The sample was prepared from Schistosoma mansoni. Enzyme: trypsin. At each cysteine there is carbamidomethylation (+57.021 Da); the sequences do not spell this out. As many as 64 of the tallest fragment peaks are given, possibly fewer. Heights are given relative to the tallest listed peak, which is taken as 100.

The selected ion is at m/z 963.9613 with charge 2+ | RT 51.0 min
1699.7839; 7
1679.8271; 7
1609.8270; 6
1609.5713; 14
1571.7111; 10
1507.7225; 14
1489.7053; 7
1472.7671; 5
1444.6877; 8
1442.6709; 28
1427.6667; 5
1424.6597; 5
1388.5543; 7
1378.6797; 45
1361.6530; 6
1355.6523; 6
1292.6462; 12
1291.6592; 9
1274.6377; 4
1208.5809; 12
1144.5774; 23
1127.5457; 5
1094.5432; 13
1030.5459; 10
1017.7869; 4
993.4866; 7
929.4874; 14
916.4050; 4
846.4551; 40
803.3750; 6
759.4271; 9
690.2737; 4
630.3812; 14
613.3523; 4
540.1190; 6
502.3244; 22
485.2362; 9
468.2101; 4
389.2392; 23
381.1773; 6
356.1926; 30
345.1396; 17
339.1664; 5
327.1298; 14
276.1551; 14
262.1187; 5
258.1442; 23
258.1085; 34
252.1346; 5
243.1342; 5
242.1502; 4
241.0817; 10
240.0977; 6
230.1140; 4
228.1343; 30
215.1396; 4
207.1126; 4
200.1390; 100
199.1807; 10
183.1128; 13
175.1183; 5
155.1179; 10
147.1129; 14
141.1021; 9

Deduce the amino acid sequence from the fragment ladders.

The precursor at m/z 963.9613 with charge 2+ has a neutral mass of 1925.908 Da.

y series, C-terminal end first, starting from the mass of water plus a proton (19.018):
y1 147.1129: +128.0951 = K
y2 276.1551: +129.0422 = E
y3 389.2392: +113.0841 = L/I
y4 502.3244: +113.0852 = L/I
y5 630.3812: +128.0568 = Q
y6 759.4271: +129.0459 = E
y7 846.4551: +87.0280 = S
y8 993.4866: +147.0315 = M(+15.99)
y9 1094.5432: +101.0566 = T
y10 1208.5809: +114.0377 = N
y11 1355.6523: +147.0714 = F
y12 1442.6709: +87.0186 = S
y13 1571.7111: +129.0402 = E
y14 1699.7839: +128.0728 = Q
Last y -> MH+ (whole peptide): 227.13 = a mass that would fit A + R, or L/I + N, or Q + V

b series (read from the N-terminus; start 1.007, a proton):
b2 228.1343: +227.1270 = a mass that would fit A + R, or L/I + N, or Q + V
b3 356.1926: +128.0583 = Q
b4 485.2362: +129.0436 = E

Putting the steps together: {227.1270}QESFNTM[+15.9949]SEQLLEK. This is not a full sequence. Mass does not tell L from I, so L stands for either.

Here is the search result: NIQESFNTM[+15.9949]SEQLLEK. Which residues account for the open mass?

NI accounts for the 227.1270 gap (calc. 227.127).
The whole peptide comes to 1925.904 Da, against 1925.908 measured.

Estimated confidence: firm, 99%
Assignments:
| m/z | ion |
|---|---|
| 147.11 | y1 |
| 200.14 | a2 |
| 215.14 | int. LE-CO |
| 228.13 | b2 |
| 230.11 | int. QE-CO |
| 240.10 | int. QE-H2O |
| 242.15 | int. IQ |
| 243.13 | int. LE |
| 258.11 | int. QE |
| 258.14 | y2-H2O |
| 262.12 | int. FN |
| 276.16 | y2 |
| 327.13 | int. QES-H2O |
| 339.17 | b3-NH3 |
| 345.14 | int. QES |
| 356.19 | b3 |
| 389.24 | y3 |
| 468.21 | b4-NH3 |
| 485.24 | b4 |
| 502.32 | y4 |
| 613.35 | y5-NH3 |
| 630.38 | y5 |
| 759.43 | y6 |
| 846.46 | y7 |
| 929.49 | y8-CH4SO |
| 993.49 | y8 |
| 1030.55 | y9-CH4SO |
| 1094.54 | y9 |
| 1144.58 | y10-CH4SO |
| 1208.58 | y10 |
| 1291.66 | y11-CH4SO |
| 1355.65 | y11 |
| 1378.68 | y12-CH4SO |
| 1424.66 | y12-H2O |
| 1442.67 | y12 |
| 1507.72 | y13-CH4SO |
| 1571.71 | y13 |
| 1699.78 | y14 |